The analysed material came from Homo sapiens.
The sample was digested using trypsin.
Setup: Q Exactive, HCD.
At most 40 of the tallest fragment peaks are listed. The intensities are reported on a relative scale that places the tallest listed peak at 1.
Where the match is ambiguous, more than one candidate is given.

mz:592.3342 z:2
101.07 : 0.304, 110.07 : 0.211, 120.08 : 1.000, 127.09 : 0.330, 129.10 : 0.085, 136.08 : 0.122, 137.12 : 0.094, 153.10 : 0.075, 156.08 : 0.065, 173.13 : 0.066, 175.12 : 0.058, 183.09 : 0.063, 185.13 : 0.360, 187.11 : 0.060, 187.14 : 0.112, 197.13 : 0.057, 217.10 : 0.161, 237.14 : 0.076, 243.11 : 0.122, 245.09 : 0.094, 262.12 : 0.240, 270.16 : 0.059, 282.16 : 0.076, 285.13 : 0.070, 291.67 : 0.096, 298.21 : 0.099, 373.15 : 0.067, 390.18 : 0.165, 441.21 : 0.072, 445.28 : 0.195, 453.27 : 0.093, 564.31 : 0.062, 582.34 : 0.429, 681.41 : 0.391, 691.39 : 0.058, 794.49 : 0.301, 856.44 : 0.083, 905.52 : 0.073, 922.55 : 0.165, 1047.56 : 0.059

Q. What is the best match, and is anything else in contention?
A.
  FNQLVHFLR(+10.01) (confidence 0.99)

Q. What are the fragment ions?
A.
101.07	Q immonium
110.07	H immonium
120.08	F immonium
185.13	y1
237.14	VH internal
243.11	NQ internal
245.09	b2-NH3
262.12	b2
285.13	HF internal
291.67	y4 2+
298.21	y2
373.15	b3-NH3
390.18	b3
445.28	y3
453.27	y7-NH3 2+
582.34	y4
681.41	y5
794.49	y6
905.52	y7-NH3
922.55	y7

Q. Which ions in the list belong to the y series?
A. y1, y2, y3, y4, y5, y6 and y7.

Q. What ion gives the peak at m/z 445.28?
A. m/z 445.28: y3, the last 3 residues (FLR), charge 1+.

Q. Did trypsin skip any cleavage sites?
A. No.